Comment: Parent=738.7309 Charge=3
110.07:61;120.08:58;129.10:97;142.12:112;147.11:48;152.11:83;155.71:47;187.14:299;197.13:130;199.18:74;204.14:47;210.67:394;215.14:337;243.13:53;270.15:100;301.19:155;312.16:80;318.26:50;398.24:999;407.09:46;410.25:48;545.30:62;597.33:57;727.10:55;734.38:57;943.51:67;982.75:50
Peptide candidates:
1. LTDPNDLLHSGVEIIAQPPGK (prob. 90%)
Elemental formula: C98H160N26O32
Error: +0.8 ppm
Bond coverage: 6 of 20
Source protein: Chromosome partition protein Smc (smc, P51834)
Location: 1061-1081
Taxon: Bacillus subtilis
Residues the ladder does not order: L1-T2, D3-I15, A16-Q17
Fragment matches: 147.11 y1; 204.14 y2; 301.19 y3; 398.24 y4; 597.33 y6; 215.14 b2; 129.10 y1-H2O; 197.13 b2-H2O; 312.16 b3-H2O; 187.14 a2; 243.13 internal-EI; 110.07 imm. H

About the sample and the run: The sample was sourced from Bacillus subtilis subsp. subtilis str. 168. Digestion protease: trypsin. Acquired on Q Exactive.